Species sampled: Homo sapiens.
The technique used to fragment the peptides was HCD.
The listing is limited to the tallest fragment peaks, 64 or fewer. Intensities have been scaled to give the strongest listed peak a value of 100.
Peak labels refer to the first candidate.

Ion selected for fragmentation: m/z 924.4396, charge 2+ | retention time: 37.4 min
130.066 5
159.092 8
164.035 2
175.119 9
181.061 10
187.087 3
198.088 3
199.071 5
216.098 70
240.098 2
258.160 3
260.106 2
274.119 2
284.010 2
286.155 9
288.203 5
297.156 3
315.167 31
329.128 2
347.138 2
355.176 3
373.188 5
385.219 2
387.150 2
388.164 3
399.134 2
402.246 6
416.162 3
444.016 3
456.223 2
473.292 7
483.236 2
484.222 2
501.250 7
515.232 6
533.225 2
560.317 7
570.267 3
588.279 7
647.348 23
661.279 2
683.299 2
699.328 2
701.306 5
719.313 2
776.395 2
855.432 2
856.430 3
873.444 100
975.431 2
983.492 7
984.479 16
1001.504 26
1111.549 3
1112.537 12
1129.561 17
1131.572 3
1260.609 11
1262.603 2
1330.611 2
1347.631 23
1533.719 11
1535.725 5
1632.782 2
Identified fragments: y1+ (175.119), y2+ (288.203), y3+ (402.246), y5+ (560.317), y6+ (647.348), y7+ (776.395), y8+ (873.444), y9+ (1001.504), y10+ (1129.561), y11+ (1260.609), y12+ (1347.631), y13+ (1533.719), y14+ (1632.782), b2+ (216.098), b3+ (315.167), b4+ (501.250), b5+ (588.279), b6+ (719.313), b8+ (975.431), y3-NH3+ (385.219), y8-H2O+ (855.432), y9-H2O+ (983.492), y9-NH3+ (984.479), y10-H2O+ (1111.549), y10-NH3+ (1112.537), y12-NH3+ (1330.611), b2-H2O+ (198.088), b2-NH3+ (199.071), b3-H2O+ (297.156), b4-H2O+ (483.236), b4-NH3+ (484.222), b5-H2O+ (570.267), b6-H2O+ (701.306), internal VW-CO (258.160), internal MQ (260.106), internal WS (274.119), internal VW (286.155), internal SMQ-H2O (329.128), internal SMQ (347.138), internal VWS-H2O (355.176), internal VWS (373.188), internal MQQ (388.164), Imm-W (159.092)
Sequences that fit:
1. SQVWSMQQPESSANIR - 0.99
Mods: none
Monoisotopic mass: 1846.8632 Da
Backbone bonds with an ion: 13 of 15
From protein: Fc receptor-like protein 2 (FCRL2, Q96LA5)
Location: 475-490
Observed mass: 1846.865 Da
Stretches of unproven order: S1-Q2, S12-A13